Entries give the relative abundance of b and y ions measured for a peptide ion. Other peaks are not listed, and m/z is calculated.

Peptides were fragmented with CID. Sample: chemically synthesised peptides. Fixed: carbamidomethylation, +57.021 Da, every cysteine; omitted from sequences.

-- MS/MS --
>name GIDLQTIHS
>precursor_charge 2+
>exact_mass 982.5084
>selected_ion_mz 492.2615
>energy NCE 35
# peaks
pic 171.11 / 90 [b2]
pic 229.12 / 20 [y4++]
pic 243.11 / 100 [y2]
pic 286.14 / 130 [b3]
pic 356.19 / 80 [y3]
pic 399.22 / 190 [b4]
pic 407.21 / 130 [y7++]
pic 439.74 / 999 [b8++]
pic 457.24 / 340 [y4]
pic 463.75 / 110 [y8++]
pic 527.28 / 150 [b5]
pic 585.30 / 230 [y5]
pic 628.33 / 60 [b6]
pic 698.38 / 120 [y6]
pic 741.41 / 90 [b7]
pic 813.41 / 470 [y7]
pic 878.47 / 10 [b8]

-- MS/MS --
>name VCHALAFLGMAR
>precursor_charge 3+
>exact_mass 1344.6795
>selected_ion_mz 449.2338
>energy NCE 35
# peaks
pic 246.16 / 30 [y2]
pic 274.15 / 140 [y5++]
pic 326.67 / 20 [b6++]
pic 347.69 / 110 [y6++]
pic 377.20 / 140 [y3]
pic 383.21 / 40 [y7++]
pic 397.17 / 10 [b3]
pic 400.20 / 190 [b7++]
pic 434.22 / 999 [y4]
pic 439.75 / 10 [y8++]
pic 456.74 / 240 [b8++]
pic 485.25 / 110 [b9++]
pic 547.30 / 210 [y5]
pic 550.77 / 10 [b10++]
pic 581.29 / 40 [b5]
pic 652.32 / 100 [b6]
pic 694.37 / 50 [y6]
pic 765.41 / 70 [y7]
pic 799.39 / 170 [b7]

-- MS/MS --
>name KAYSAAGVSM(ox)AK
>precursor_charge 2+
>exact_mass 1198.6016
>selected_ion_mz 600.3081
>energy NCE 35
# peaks
pic 200.14 / 50 [b2]
pic 218.15 / 50 [y2]
pic 304.66 / 10 [y6++]
pic 363.20 / 70 [b3]
pic 365.19 / 40 [y3]
pic 374.70 / 30 [b8++]
pic 450.23 / 80 [b4]
pic 452.22 / 250 [y4]
pic 491.74 / 30 [b10++]
pic 500.74 / 40 [y10++]
pic 521.27 / 160 [b5]
pic 527.26 / 120 [b11++]
pic 536.26 / 60 [y11++]
pic 551.29 / 100 [y5]
pic 592.31 / 999 [b6]
pic 608.31 / 170 [y6]
pic 649.33 / 60 [b7]
pic 679.34 / 330 [y7]
pic 748.40 / 220 [b8]
pic 750.38 / 200 [y8]
pic 835.43 / 50 [b9]
pic 837.41 / 300 [y9]
pic 982.47 / 70 [b10]
pic 1000.48 / 400 [y10]
pic 1053.50 / 160 [b11]
pic 1071.51 / 440 [y11]

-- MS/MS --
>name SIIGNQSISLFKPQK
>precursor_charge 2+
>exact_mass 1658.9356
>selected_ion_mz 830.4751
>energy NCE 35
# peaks
pic 275.17 / 20 [y2]
pic 314.21 / 20 [b3]
pic 371.23 / 20 [b4]
pic 372.22 / 579 [y3]
pic 485.27 / 30 [b5]
pic 500.32 / 310 [y4]
pic 524.31 / 20 [y9++]
pic 588.34 / 20 [y10++]
pic 613.33 / 80 [b6]
pic 645.36 / 70 [y11++]
pic 647.39 / 230 [y5]
pic 673.88 / 260 [y12++]
pic 700.36 / 50 [b7]
pic 730.42 / 999 [y13++]
pic 757.42 / 40 [b14++]
pic 760.47 / 220 [y6]
pic 786.96 / 70 [y14++]
pic 813.45 / 190 [b8]
pic 847.50 / 599 [y7]
pic 900.48 / 30 [b9]
pic 960.59 / 250 [y8]
pic 1013.56 / 50 [b10]
pic 1047.62 / 410 [y9]
pic 1160.63 / 110 [b11]
pic 1175.68 / 120 [y10]
pic 1288.73 / 90 [b12]
pic 1289.72 / 130 [y11]
pic 1346.74 / 190 [y12]
pic 1385.78 / 20 [b13]
pic 1459.83 / 70 [y13]
pic 1513.84 / 40 [b14]

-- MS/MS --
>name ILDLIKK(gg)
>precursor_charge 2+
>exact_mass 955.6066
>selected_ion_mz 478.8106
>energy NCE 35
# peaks
pic 227.18 / 250 [b2]
pic 261.16 / 10 [y1]
pic 342.20 / 230 [b3]
pic 365.73 / 30 [y5++]
pic 389.25 / 230 [y2]
pic 422.27 / 190 [y6++]
pic 455.29 / 170 [b4]
pic 502.33 / 350 [y3]
pic 568.37 / 90 [b5]
pic 615.42 / 170 [y4]
pic 730.45 / 999 [y5]
pic 843.53 / 70 [y6]

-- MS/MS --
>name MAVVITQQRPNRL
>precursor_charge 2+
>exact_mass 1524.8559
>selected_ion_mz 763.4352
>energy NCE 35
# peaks
pic 302.15 / 400 [b3]
pic 401.22 / 200 [b4]
pic 499.30 / 599 [y4]
pic 506.79 / 100 [y8++]
pic 514.31 / 100 [b5]
pic 615.35 / 100 [b6]
pic 697.89 / 999 [b12++]
pic 1027.57 / 699 [b9]

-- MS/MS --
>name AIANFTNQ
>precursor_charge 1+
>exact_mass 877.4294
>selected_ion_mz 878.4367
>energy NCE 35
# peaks
pic 261.12 / 70 [y2]
pic 362.17 / 160 [y3]
pic 370.21 / 80 [b4]
pic 509.24 / 350 [y4]
pic 517.28 / 689 [b5]
pic 618.32 / 430 [b6]
pic 623.28 / 519 [y5]
pic 694.32 / 999 [y6]
pic 732.37 / 929 [b7]
pic 807.40 / 40 [y7]

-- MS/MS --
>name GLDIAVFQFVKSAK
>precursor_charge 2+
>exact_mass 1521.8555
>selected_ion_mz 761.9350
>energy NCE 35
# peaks
pic 286.14 / 30 [b3]
pic 305.18 / 130 [y3]
pic 399.22 / 20 [b4]
pic 433.28 / 110 [y4]
pic 470.26 / 130 [b5]
pic 477.77 / 30 [y8++]
pic 527.31 / 40 [y9++]
pic 532.35 / 90 [y5]
pic 562.83 / 10 [y10++]
pic 569.33 / 80 [b6]
pic 609.85 / 10 [b11++]
pic 619.37 / 30 [y11++]
pic 653.36 / 30 [b12++]
pic 676.88 / 50 [y12++]
pic 679.41 / 220 [y6]
pic 688.88 / 60 [b13++]
pic 716.40 / 90 [b7]
pic 733.42 / 689 [y13++]
pic 807.47 / 220 [y7]
pic 844.46 / 40 [b8]
pic 954.54 / 999 [y8]
pic 991.52 / 100 [b9]
pic 1053.61 / 729 [y9]
pic 1090.59 / 130 [b10]
pic 1218.69 / 40 [b11]
pic 1305.72 / 40 [b12]
pic 1376.76 / 100 [b13]

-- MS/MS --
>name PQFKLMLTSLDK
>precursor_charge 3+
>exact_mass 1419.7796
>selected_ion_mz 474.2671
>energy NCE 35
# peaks
pic 147.11 / 62 [y1]
pic 226.12 / 288 [b2]
pic 251.14 / 21 [b4++]
pic 262.14 / 51 [y2]
pic 282.16 / 21 [y5++]
pic 307.69 / 72 [b5++]
pic 338.70 / 41 [y6++]
pic 373.19 / 247 [b3]
pic 375.22 / 72 [y3]
pic 404.22 / 51 [y7++]
pic 429.75 / 144 [b7++]
pic 460.76 / 62 [y8++]
pic 462.26 / 556 [y4]
pic 501.28 / 134 [b4]
pic 523.79 / 41 [b9++]
pic 524.81 / 21 [y9++]
pic 563.30 / 855 [y5]
pic 580.33 / 62 [b10++]
pic 598.34 / 999 [y10++]
pic 614.37 / 124 [b5]
pic 637.84 / 422 [b11++]
pic 662.37 / 299 [y11++]
pic 676.39 / 566 [y6]
pic 745.41 / 103 [b6]
pic 807.43 / 216 [y7]
pic 858.49 / 62 [b7]
pic 920.51 / 165 [y8]
pic 959.54 / 10 [b8]

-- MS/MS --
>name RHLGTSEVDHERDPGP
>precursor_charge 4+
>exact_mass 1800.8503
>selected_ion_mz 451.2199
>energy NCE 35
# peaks
pic 147.59 / 38 [b2++]
pic 155.43 / 19 [b4+++]
pic 173.09 / 38 [y2]
pic 204.13 / 77 [b3++]
pic 232.64 / 135 [b4++]
pic 261.14 / 38 [b7+++]
pic 270.14 / 269 [y3]
pic 271.14 / 77 [y5++]
pic 283.16 / 58 [b5++]
pic 294.17 / 442 [b2]
pic 326.68 / 38 [b6++]
pic 335.66 / 307 [y6++]
pic 378.19 / 115 [b10+++]
pic 384.18 / 58 [y10+++]
pic 385.17 / 19 [y4]
pic 391.20 / 173 [b7++]
pic 404.19 / 577 [y7++]
pic 407.25 / 192 [b3]
pic 413.19 / 135 [y11+++]
pic 421.20 / 115 [b11+++]
pic 440.74 / 77 [b8++]
pic 461.70 / 38 [y8++]
pic 464.27 / 58 [b4]
pic 473.24 / 58 [b12+++]
pic 498.25 / 730 [b9++]
pic 503.57 / 115 [y14+++]
pic 511.24 / 999 [y9++]
pic 541.27 / 115 [y5]
pic 543.93 / 77 [b14+++]
pic 549.26 / 38 [y15+++]
pic 562.94 / 845 [b15+++]
pic 565.32 / 77 [b5]
pic 566.78 / 96 [b10++]
pic 575.76 / 192 [y10++]
pic 619.28 / 384 [y11++]
pic 652.35 / 38 [b6]
pic 670.32 / 653 [y6]
pic 698.31 / 557 [y13++]
pic 754.85 / 19 [y14++]
pic 781.40 / 38 [b7]
pic 807.37 / 38 [y7]

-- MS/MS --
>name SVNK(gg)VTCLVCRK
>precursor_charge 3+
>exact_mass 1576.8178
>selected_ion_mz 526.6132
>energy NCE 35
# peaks
pic 187.11 / 50 [b2]
pic 272.15 / 30 [b4++]
pic 418.22 / 30 [y6++]
pic 463.24 / 40 [y3]
pic 468.74 / 80 [y7++]
pic 508.76 / 130 [b8++]
pic 518.28 / 140 [y8++]
pic 543.29 / 20 [b4]
pic 562.31 / 30 [y4]
pic 639.34 / 110 [y9++]
pic 642.36 / 20 [b5]
pic 675.40 / 110 [y5]
pic 696.37 / 999 [y10++]
pic 716.36 / 10 [b11++]
pic 745.90 / 10 [y11++]
pic 835.43 / 10 [y6]

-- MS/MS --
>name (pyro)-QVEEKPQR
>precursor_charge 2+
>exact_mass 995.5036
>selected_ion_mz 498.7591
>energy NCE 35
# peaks
pic 175.12 / 60 [y1]
pic 211.11 / 50 [b2]
pic 264.67 / 40 [y4++]
pic 303.18 / 30 [y2]
pic 329.19 / 150 [y5++]
pic 340.15 / 70 [b3]
pic 393.71 / 20 [y6++]
pic 400.23 / 999 [y3]
pic 469.19 / 20 [b4]
pic 528.33 / 210 [y4]
pic 657.37 / 80 [y5]
pic 786.41 / 10 [y6]
pic 822.40 / 20 [b7]

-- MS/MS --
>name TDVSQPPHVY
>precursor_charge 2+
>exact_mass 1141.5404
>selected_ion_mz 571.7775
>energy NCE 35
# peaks
pic 182.08 / 130 [y1]
pic 370.69 / 30 [y6++]
pic 403.18 / 240 [b4]
pic 418.21 / 20 [y3]
pic 431.71 / 150 [b8++]
pic 463.74 / 60 [y8++]
pic 481.24 / 190 [b9++]
pic 515.26 / 40 [y4]
pic 521.25 / 20 [y9++]
pic 531.24 / 519 [b5]
pic 612.31 / 999 [y5]
pic 628.29 / 20 [b6]
pic 740.37 / 250 [y6]
pic 926.47 / 10 [y8]
pic 961.47 / 130 [b9]